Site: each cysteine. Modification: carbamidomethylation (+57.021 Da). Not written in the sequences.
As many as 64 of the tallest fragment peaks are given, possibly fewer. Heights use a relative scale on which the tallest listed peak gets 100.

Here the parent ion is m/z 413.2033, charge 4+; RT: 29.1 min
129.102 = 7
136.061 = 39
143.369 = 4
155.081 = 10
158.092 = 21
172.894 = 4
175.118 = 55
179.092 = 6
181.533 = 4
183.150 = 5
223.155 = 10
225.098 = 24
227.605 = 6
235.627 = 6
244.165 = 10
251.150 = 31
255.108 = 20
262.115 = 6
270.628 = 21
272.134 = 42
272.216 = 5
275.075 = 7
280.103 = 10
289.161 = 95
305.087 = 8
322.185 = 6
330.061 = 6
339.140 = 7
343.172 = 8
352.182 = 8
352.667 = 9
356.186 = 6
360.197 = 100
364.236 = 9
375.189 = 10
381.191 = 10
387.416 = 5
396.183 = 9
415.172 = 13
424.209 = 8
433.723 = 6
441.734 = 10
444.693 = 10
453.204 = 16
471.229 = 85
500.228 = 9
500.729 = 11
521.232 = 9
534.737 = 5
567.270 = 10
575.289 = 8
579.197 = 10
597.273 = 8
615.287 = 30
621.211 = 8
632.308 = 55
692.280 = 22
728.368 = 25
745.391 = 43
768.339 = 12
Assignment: NSHMNALHLGSQANR
Conf.: very high
PTMs: none | Formula: C66H108N26O22S | Theoretical neutral mass: 1648.7852 Da | Precursor mass error: -0.7 ppm | Intensity explained: 65% | Protein's organism: Homo sapiens | Residues whose order the peaks leave open: N1-H3, M4-L7, S11-Q12
Peak assignments: 175.118 (y(1)), 289.161 (y(2)), 360.197 (y(3)), 575.289 (y(5)), 632.308 (y(6)), 745.391 (y(7)), 339.140 (b(3)), 768.339 (b(7)), 453.204 (b(8)^2+), 158.092 (y(1)-NH3), 272.134 (y(2)-NH3), 343.172 (y(3)-NH3), 471.229 (y(4)-NH3), 615.287 (y(6)-NH3), 728.368 (y(7)-NH3), 444.693 (b(8)-NH3^2+), 223.155 (int(LH-CO)), 225.098 (int(SH)), 251.150 (int(LH)), 322.185 (int(ALH)), 364.236 (int(LHL))

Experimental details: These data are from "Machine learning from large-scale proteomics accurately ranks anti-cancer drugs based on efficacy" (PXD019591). Organism(s): Homo sapiens. Sample details: material: cancer cell line. Protease for the digest: trypsin. These spectra were measured on Q Exactive Plus.